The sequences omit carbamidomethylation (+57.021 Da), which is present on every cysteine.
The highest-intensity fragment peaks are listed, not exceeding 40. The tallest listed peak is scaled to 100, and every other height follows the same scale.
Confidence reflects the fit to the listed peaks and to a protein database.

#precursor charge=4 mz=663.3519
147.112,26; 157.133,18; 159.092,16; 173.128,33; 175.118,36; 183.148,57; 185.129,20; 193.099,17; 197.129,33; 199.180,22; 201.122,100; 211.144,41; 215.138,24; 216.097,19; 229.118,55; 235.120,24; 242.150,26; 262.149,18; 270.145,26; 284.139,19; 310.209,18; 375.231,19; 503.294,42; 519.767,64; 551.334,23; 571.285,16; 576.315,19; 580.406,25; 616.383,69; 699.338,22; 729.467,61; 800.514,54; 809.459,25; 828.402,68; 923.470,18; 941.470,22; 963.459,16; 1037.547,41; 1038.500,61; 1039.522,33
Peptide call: DIIPHPSYLQEGSQGDIALLQLSR
Reliability: 90%
Mods: none; Precursor error: +0.9 ppm; Cleavages seen: 10 of 23; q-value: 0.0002; From protein: Prostasin (PRSS8, Q16651); Precursor neutral mass: 2649.378 Da
Assigned peaks:
| m/z | ion |
|---|---|
| 201.122 | a2+ |
| 616.383 | y5+ |
| 729.467 | y6+ |
| 229.118 | b2+ |
| 800.514 | y7+ |
| 503.294 | y4+ |
| 175.118 | y1+ |
| 375.231 | y3+ |
| 576.315 | b5+ |
| 262.149 | y2+ |
| 923.470 | b8+ |

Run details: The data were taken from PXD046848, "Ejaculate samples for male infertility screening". The analysed material came from Homo sapiens. Conditions of this sample: material: seminal plasma; clinical group: healthy normozoospermic fertile. Proteins were digested with trypsin. Instrument of acquisition: Q Exactive HF.